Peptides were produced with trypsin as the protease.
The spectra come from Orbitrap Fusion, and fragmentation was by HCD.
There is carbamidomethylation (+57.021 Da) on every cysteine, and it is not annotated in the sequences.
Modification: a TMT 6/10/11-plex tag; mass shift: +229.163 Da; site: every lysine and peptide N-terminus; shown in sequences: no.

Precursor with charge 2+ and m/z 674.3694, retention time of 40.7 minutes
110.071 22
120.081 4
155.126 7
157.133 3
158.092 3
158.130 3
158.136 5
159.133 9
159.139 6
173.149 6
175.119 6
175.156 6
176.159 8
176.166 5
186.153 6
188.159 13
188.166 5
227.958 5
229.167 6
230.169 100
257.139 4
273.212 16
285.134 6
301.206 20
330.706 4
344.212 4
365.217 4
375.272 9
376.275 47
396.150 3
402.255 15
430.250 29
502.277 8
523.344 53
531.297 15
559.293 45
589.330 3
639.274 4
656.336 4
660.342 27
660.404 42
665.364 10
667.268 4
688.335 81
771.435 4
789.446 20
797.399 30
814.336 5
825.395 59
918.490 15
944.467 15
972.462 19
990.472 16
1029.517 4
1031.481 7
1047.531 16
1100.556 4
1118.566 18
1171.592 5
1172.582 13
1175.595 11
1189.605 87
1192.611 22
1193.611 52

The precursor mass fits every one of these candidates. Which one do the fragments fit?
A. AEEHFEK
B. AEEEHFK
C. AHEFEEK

Candidate B, AEEEHFK.

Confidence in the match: almost certain
Assigned peaks: 230.17 (whole tag), 688.34 (b_4), 825.40 (b_5), 523.34 (y_2), 376.28 (y_1), 559.29 (b_3), 660.40 (y_3), 797.40 (a_5), 430.25 (b_2), 660.34 (a_4), 110.07 (H immonium), 301.21 (b_1), 789.45 (y_4), 972.46 (b_6), 1047.53 (y_6), 273.21 (a_1), 531.30 (a_3), 944.47 (a_6), 918.49 (y_5), 402.26 (a_2), 665.36 (precursor-H2O^2), 285.13 (int. HF), 771.44 (y_4-H2O), 1029.52 (y_6-H2O), 257.14 (int. HF-CO), 120.08 (F immonium), 396.15 (int. EEH)